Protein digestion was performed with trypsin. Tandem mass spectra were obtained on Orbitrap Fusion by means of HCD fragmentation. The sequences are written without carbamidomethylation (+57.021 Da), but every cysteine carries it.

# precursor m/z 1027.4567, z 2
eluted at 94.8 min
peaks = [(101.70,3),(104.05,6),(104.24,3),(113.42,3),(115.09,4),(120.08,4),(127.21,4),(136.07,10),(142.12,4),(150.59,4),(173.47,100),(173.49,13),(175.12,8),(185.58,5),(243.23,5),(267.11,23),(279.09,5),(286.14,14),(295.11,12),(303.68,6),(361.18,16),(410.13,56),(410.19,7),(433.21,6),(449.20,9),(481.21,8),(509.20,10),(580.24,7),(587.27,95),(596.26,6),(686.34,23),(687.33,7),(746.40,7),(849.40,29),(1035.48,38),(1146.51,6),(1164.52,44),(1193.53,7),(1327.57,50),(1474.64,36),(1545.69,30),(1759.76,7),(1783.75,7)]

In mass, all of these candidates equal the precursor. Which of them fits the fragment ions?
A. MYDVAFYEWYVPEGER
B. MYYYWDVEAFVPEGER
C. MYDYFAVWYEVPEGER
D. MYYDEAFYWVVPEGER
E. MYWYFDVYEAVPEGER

The answer is A.

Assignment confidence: 0.99
Fragment annotation:
175.12 y1
361.18 y3
587.27 y5
686.34 y6
849.40 y7
1035.48 y8
1164.52 y9
1327.57 y10
1474.64 y11
1545.69 y12
1759.76 y14
295.11 b2
410.13 b3
509.20 b4
580.24 b5
1146.51 y9-H2O
267.11 a2
481.21 a4
279.09 int. YD
286.14 int. DVA
449.20 int. YDVA
104.05 M immonium
120.08 F immonium
136.07 Y immonium